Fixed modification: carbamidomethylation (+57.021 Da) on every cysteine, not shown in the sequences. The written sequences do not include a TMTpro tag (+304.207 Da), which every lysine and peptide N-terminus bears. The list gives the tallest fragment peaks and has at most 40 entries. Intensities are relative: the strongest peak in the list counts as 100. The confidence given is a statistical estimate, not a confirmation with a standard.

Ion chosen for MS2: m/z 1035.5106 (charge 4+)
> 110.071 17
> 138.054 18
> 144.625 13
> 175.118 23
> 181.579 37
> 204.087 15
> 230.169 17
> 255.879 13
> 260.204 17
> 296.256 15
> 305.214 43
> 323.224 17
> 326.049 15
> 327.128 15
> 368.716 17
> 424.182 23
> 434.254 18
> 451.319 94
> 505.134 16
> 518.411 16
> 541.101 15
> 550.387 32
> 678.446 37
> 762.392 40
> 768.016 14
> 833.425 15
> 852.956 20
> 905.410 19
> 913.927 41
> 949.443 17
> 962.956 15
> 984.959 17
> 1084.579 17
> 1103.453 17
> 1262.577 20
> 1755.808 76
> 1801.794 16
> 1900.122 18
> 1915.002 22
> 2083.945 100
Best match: EEAQAGEQDLNHEAAADPAPSPPNDFQNNVQVK
Reliability: 0.90
Lower-ranked matches: none found
Elemental formula: C164[13C]14H274N46[15N]4O63
Monoisotopic mass: 4138.0125 Da
Organism: Mus musculus
Observed mass: 4138.013 Da
Order not shown by the fragments: E2-Q4, G6-D9, L10-E13, P18-V30
Annotated peaks:
110.071	immonium H
305.214	tag ion
327.128	internal-PND
424.182	internal-PPND
434.254	b1
451.319	y1
550.387	y2
678.446	y3
762.392	b4
833.425	b5
905.410	b14-17^2
913.927	b14^2
949.443	b15^2
984.959	b16^2
1262.577	b9
1755.808	b13
2083.945	b17

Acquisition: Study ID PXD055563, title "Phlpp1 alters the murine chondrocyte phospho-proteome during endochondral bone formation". Species of origin: Mus musculus. The proteins were cleaved with trypsin. MS used: Orbitrap Fusion Lumos.